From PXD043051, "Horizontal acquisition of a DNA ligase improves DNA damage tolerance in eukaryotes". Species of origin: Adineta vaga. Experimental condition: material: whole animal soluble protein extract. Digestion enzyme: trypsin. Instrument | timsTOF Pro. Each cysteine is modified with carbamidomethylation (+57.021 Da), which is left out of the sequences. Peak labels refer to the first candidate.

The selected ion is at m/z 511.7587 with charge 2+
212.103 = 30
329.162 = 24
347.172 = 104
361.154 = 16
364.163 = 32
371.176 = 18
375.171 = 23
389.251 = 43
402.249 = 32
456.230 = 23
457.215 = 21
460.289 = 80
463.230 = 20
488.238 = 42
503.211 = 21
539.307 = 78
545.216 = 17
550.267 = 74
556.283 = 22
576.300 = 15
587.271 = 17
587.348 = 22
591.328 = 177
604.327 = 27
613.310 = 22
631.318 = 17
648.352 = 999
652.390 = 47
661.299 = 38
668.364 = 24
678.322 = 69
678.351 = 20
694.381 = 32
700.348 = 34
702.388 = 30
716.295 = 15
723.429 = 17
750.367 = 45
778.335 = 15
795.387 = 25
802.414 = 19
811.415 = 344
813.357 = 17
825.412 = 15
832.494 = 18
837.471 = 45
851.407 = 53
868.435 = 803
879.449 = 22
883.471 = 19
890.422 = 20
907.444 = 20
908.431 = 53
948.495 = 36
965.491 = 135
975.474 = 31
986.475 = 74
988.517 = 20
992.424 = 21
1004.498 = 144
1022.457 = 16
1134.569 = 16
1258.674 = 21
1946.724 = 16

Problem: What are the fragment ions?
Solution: 389.251 = y3 +TIR; 460.289 = y4 +A; 591.328 = y5 +M; 648.352 = y6 +G; 811.415 = y7 +Y; 868.435 = y8 +G; 965.491 = y9 +P; 212.103 = b3 +GPG; 375.171 = b4 +Y; 851.407 = y8-NH3; 545.216 = b6-H2O; 347.172 = a4; 361.154 = int. GMAT

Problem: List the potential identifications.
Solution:
1) GPGYGMATIR (0.99)

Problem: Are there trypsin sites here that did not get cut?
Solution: No missed cleavages.

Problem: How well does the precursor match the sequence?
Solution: theoretical_mz=511.7580; error=+1.3 ppm.

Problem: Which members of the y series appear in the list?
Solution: y3, y4, y5, y6, y7, y8 and y9.

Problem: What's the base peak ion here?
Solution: The m/z 648.352 peak is y6, meaning the last 6 residues (GMATIR), charge 1+.